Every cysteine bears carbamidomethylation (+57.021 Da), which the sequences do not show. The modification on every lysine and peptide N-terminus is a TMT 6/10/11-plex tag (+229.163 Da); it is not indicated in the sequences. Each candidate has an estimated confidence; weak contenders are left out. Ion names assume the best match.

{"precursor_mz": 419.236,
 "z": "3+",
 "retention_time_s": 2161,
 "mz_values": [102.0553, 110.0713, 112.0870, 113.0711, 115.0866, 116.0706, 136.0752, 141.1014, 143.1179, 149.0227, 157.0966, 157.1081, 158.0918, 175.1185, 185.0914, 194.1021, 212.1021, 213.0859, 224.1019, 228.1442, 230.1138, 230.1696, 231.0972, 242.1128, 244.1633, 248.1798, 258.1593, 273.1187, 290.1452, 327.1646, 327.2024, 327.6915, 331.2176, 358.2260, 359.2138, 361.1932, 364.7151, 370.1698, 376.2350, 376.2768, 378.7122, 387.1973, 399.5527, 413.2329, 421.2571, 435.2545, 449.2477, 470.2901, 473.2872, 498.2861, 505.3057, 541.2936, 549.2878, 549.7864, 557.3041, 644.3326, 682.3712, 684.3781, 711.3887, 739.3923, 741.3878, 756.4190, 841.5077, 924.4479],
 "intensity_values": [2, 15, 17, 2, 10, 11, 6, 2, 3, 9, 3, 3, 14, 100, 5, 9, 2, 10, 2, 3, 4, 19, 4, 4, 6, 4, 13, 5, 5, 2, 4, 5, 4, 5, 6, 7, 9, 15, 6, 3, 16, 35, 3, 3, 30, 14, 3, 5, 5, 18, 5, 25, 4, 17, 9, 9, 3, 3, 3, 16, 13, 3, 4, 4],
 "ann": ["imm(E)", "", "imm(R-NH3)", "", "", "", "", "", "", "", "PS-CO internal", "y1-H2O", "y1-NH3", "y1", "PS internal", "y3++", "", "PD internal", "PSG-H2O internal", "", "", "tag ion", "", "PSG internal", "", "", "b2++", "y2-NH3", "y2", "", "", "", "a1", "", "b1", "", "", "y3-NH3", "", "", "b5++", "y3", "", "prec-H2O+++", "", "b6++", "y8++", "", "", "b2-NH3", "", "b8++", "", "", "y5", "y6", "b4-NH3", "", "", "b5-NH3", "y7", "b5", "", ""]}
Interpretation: ERPSGIPDR
Confidence in the match: very strong, 99%
Molecular formula: C50[13C]4H91N16[15N]O17 | Matched intensity: 66% | Backbone bonds with an ion: 8 of 8 | Neutral mass: 1254.686 Da | Specificity: one end was not made by the enzyme

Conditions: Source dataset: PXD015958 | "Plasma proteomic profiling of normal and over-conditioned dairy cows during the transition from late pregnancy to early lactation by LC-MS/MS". Derived from Bos taurus. Conditions of this sample: strain: Holstein; material: blood plasma. Proteins were subjected to digestion with trypsin. Instrument: Q Exactive Plus.